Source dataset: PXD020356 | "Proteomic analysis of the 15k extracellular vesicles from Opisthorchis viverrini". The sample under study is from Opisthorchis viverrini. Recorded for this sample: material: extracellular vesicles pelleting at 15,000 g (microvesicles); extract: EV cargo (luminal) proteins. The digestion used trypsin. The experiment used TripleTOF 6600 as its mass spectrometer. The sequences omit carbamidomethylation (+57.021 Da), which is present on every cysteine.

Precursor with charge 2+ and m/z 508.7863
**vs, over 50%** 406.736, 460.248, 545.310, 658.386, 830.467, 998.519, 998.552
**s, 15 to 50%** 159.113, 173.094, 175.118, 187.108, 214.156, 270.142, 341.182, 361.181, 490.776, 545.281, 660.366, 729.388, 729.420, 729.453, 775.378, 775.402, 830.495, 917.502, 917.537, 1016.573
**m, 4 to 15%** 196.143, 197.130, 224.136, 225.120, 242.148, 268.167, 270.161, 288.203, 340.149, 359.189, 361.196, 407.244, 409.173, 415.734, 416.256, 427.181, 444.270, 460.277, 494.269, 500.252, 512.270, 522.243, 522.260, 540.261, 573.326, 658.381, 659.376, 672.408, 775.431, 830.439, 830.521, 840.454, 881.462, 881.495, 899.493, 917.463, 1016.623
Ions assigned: 175.118: y1 +R | 288.203: y2 +L | 416.256: y3 +Q | 545.310: y4 +E | 658.386: y5 +I | 729.420: y6 +A | 830.467: y7 +T | 415.734: y7++ | 917.502: y8 +S | 187.108: b2 +VS | 359.189: b4 +TA | 729.388: b7 +IEQ | 406.736: y7-H2O++ | 899.493: y8-H2O | 270.142: b3-H2O | 341.182: b4-H2O | 159.113: a2 | 1016.573: precursor
Candidate: VSTAIEQLR (prob. 99%)
Modified residues: none
Chemical formula: C43H77N13O15
Calculated monoisotopic mass: 1015.5662 Da
Precursor error: -8.0 ppm
From protein: UBA domain-containing protein (T265_13348, A0A074ZQ66)
Protein positions: 255-263
Organism: Opisthorchis viverrini
Stretches of unproven order: none